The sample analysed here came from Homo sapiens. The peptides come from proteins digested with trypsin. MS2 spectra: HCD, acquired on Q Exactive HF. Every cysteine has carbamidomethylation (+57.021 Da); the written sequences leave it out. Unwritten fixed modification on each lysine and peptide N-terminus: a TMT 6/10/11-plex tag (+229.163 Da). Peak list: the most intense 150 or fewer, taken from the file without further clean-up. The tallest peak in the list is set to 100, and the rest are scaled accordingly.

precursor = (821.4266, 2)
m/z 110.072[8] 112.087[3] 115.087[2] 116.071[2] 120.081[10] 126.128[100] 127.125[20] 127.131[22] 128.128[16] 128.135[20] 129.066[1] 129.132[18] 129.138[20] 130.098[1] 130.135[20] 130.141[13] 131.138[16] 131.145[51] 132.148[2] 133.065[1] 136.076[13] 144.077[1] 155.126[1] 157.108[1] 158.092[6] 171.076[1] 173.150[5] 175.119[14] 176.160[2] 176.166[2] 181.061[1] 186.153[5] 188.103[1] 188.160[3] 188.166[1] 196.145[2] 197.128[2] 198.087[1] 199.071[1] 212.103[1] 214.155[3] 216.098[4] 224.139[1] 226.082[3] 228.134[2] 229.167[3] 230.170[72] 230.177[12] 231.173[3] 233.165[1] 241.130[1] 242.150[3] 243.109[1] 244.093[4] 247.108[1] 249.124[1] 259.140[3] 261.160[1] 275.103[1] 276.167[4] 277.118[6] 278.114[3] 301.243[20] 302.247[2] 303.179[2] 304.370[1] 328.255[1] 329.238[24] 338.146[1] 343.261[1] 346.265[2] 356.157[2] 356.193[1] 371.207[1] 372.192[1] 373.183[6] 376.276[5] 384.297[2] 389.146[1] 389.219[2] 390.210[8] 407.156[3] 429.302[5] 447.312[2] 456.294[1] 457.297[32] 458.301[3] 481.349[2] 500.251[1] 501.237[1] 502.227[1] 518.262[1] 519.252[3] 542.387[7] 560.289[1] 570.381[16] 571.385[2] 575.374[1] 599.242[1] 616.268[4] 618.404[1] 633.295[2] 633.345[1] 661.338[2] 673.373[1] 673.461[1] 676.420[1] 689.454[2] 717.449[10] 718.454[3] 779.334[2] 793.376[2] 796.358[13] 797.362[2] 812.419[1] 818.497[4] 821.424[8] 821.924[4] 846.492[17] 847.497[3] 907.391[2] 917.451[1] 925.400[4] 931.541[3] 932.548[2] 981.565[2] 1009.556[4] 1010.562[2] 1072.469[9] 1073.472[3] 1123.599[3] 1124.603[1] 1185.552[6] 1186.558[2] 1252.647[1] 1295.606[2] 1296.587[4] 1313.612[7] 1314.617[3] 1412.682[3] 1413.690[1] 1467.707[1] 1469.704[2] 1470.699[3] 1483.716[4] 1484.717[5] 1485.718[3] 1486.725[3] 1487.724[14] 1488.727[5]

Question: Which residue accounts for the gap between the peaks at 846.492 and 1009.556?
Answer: The spacing of 163.064 matches tyrosine (Y), whose residue mass is 163.063.

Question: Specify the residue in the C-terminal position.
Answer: R (arginine).

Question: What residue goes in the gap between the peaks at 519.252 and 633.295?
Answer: The residue mass of asparagine (N) is 114.043, which matches the gap of 114.043.

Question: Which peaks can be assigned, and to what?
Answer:
  126.128 reporter ion
  230.170 tag ion
  131.145 reporter ion
  457.297 b2
  329.238 b1
  127.131 reporter ion
  128.135 reporter ion
  129.138 reporter ion
  130.135 reporter ion
  301.243 a1
  127.125 reporter ion
  129.132 reporter ion
  846.492 b5
  128.128 reporter ion
  570.381 b3
  131.138 reporter ion
  175.119 y1
  130.141 reporter ion
  136.076 immonium Y
  796.358 y6
  120.081 immonium F
  717.449 b4
  1072.469 y8
  390.210 y3
  821.424 parent++
  1313.612 y10
  542.387 a3
  277.118 FE internal
  158.092 y1-NH3
  373.183 y3-NH3
  1185.552 y9
  429.302 a2
  821.924 parent++ M+1
  818.497 a5
  925.400 y7
  616.268 y5-NH3
  216.098 NT internal
  1009.556 b6
  244.093 NE internal
  276.167 y2
  1296.587 y10-NH3
  231.173 tag ion M+1
  259.140 y2-NH3
  847.497 b5 M+1
  1073.472 y8 M+1
  458.301 b2 M+1
  242.150 QI internal
  214.155 QI-CO internal
  278.114 YN internal
  1314.617 y10 M+1
  226.082 NE-H2O internal
  407.156 EYN internal
  112.087 immonium R-NH3
  519.252 y4
  718.454 b4 M+1
  1123.599 b7
  571.385 b3 M+1
  633.295 y5
  132.148 reporter ion M+1
  1186.558 y9 M+1
  797.362 y6 M+1
  1295.606 y10-H2O
  689.454 a4
  981.565 a6
  779.334 y6-NH3
  302.247 a1 M+1
  389.219 QIF internal
  907.391 y7-H2O
  1010.562 b6 M+1
  1252.647 b8
  812.419 parent-H2O++
  389.146 EYN-H2O internal
  249.124 FE-CO internal
  261.160 IF internal
  188.103 NT-CO internal
  233.165 IF-CO internal
  502.227 y4-NH3
  1124.603 b7 M+1
  501.237 y4-H2O
  518.262 QIFE internal
  157.108 y1-H2O
  198.087 NT-H2O internal

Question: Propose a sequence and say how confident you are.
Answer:
- VQIFEYNENTR - 99%

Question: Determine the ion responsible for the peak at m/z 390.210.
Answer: The peak at m/z 390.210 is assigned to y3, which represents the last 3 residues (NTR), charge 1+.